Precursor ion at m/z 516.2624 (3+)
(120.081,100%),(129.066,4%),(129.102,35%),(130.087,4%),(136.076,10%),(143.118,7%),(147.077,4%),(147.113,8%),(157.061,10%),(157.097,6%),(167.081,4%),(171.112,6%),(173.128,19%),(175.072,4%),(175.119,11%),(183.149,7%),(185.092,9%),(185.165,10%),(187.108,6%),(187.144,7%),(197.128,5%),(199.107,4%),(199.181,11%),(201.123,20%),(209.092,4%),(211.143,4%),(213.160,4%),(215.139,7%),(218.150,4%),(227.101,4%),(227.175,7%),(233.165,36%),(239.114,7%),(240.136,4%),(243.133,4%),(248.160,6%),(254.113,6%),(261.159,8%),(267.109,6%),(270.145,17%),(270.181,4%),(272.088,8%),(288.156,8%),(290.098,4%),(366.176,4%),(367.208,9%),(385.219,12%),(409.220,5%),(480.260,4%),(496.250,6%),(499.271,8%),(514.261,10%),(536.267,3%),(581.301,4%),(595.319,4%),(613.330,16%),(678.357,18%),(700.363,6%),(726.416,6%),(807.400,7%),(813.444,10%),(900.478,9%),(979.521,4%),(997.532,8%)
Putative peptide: FLSSDPSSIVEHTK
Confidence: almost certain, 99%
PTMs: none | Theoretical neutral mass: 1545.7675 Da | Error: -1.4 ppm | Share of listed intensity explained: 73% | Peptide ends: one end was not made by the enzyme | Order taken from the database: S3-D5
What each peak is:
ion	m/z
Imm-F	120.081
y1-H2O	129.102
y1-NH3	130.087
internal SS-CO	147.077
y1	147.113
internal SS-H2O	157.061
internal PS-CO	157.097
internal PS-H2O	167.081
internal LS-CO	173.128
internal SS	175.072
internal PS	185.092
internal IV-CO	185.165
internal LS	201.123
internal IV	213.160
a2	233.165
internal HT	239.114
y2	248.160
b2	261.159
internal EH	267.109
internal LSS-H2O	270.145
internal SSD-H2O	272.088
internal LSS	288.156
internal SSD	290.098
internal VEH	366.176
y3-H2O	367.208
y3	385.219
y4-H2O	496.250
y9^2	499.271
y4	514.261
y5-H2O	595.319
y5	613.330
y13^2	700.363
y6	726.416
y7	813.444
y8	900.478
y9-H2O	979.521
y9	997.532

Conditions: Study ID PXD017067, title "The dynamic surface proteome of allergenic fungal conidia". The sample: organism: Alternaria alternata; material: resting conidia. The proteins had been digested by trypsin. MS/MS acquired on Q Exactive.